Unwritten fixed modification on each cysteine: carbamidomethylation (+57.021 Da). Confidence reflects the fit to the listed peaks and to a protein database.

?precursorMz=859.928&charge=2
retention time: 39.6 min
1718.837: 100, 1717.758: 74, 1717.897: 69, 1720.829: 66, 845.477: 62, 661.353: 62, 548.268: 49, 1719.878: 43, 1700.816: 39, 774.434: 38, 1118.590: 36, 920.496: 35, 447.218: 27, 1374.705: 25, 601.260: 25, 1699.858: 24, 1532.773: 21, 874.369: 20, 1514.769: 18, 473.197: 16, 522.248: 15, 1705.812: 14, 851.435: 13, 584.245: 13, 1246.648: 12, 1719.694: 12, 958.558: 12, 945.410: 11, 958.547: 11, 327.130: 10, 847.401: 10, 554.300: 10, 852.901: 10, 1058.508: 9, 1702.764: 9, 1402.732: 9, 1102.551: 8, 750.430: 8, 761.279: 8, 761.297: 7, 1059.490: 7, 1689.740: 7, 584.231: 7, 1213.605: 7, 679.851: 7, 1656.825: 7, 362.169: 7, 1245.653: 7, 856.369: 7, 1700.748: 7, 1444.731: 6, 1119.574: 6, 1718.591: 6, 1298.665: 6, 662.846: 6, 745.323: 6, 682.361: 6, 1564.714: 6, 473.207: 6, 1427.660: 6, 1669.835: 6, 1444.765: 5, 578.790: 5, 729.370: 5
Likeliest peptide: ADSAQQCIALLTGNEK, high, 99%
Mods: only the fixed ones | Molecular formula: C70H119N21O27S | Calculated monoisotopic mass: 1717.8305 Da | Matched intensity: 47% | Cleavages seen: 10 of 15 | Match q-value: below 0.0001 | Neutral mass: 1717.841 Da
Fragment assignments:
327.13 → b4-H2O
447.22 → y4
473.20 → b5
548.27 → y5
584.23 → b6-NH3
601.26 → b6
661.35 → y6
761.28 → b7
774.43 → y7
845.48 → y8
856.37 → b8-H2O
874.37 → b8
945.41 → b9
958.56 → y9
1118.59 → y10
1246.65 → y11
1374.71 → y12
1514.77 → y14-H2O
1532.77 → y14
1718.84 → precursor

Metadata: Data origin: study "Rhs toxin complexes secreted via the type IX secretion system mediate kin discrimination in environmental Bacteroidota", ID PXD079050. The sample was sourced from Chryseobacterium nematophagum. Recorded for this sample: material: culture supernatant (secreted proteins); time: overnight culture; extract: TCA precipitation. Enzymatic digestion was performed using trypsin. Spectra were acquired on timsTOF HT.